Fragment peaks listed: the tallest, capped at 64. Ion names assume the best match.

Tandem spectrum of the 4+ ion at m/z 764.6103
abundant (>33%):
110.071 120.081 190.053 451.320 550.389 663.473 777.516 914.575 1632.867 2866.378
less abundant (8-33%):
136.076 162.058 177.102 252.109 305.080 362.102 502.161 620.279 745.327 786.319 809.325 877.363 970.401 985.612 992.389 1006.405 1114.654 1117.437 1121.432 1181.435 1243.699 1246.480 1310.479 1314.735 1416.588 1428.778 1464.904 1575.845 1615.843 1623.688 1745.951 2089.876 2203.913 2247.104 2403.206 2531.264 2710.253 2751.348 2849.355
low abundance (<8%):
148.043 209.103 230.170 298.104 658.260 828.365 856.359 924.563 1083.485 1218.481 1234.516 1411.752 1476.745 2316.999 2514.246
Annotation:
y1	451.320
y2	550.389
y3	663.473
y4	777.516
y5	914.575
y6	985.612
y7	1114.654
y8	1243.699
y9	1314.735
y10	1428.778
y11	1575.845
y12	1632.867
y13	1745.951
y17	2247.104
y18	2403.206
y19	2531.264
y21	2751.348
y22	2866.378
b1	190.053
b2	305.080
b3	362.102
b6	809.325
b9	1181.435
b10	1310.479
y10-NH3	1411.752
y12-NH3	1615.843
y19-NH3	2514.246
y22-NH3	2849.355
b3-CH4SO	298.104
b6-CH4SO	745.327
b9-CH4SO	1117.437
b10-CH4SO	1246.480
b12-CH4SO	1416.588
a1	162.058
internal AH	209.103
internal HN	252.109
internal PC[+57.0215]DE	502.161
H immonium	110.071
F immonium	120.081
Y immonium	136.076
ID: [+42.0106]-M[+15.9949]DGYQRPC[+57.0215]DEIGFNAEEAHNIVK[+304.2071] 99%
Matched intensity: 80%
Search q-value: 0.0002
Neutral mass: 3054.412 Da
Order not fixed by the main ion series: P7-D9

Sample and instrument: Organism: Rattus norvegicus. Experimental condition: material: hippocampus; time: aged (70 weeks old at start); tmt mix: ethanol gavage and water gavage rats; fraction: 9. Digestion: trypsin. Spectrometer: Q Exactive HF.